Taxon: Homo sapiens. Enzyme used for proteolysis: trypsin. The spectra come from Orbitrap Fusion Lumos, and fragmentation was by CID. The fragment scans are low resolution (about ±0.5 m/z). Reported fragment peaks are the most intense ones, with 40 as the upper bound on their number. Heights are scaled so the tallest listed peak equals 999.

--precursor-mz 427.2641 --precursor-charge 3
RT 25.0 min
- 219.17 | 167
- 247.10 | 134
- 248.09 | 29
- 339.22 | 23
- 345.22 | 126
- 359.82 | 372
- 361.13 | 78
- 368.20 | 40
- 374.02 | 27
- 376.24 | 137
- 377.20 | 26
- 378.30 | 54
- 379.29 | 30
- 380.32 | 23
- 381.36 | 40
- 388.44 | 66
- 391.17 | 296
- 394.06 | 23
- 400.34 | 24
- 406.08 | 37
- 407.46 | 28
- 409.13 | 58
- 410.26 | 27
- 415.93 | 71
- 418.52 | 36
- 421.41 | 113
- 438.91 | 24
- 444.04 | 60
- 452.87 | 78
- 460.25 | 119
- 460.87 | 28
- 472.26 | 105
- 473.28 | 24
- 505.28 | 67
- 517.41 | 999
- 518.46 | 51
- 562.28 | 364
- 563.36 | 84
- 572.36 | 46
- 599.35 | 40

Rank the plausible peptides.
FVNK(+229.16)GEK(+229.16) 99%

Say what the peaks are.
a2 at 219.17, b2 at 247.10, y5^3+ at 345.22, b4^2+ at 359.82, b3 at 361.13, y1 at 376.24, y1 isotope at 377.20, precursor-18^3+ at 421.41, y4^2+ at 460.25, y2 at 505.28, y5^2+ at 517.41, y3 at 562.28, y3 isotope at 563.36

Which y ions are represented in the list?
y1, y2, y3, y4 and y5.

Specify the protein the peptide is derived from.
H/ACA ribonucleoprotein complex subunit 2 (NHP2, Q9NX24), residues 70 to 76.

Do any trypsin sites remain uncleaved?
Count: 1. Location: after K4.

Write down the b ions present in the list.
b2, b3 and b4.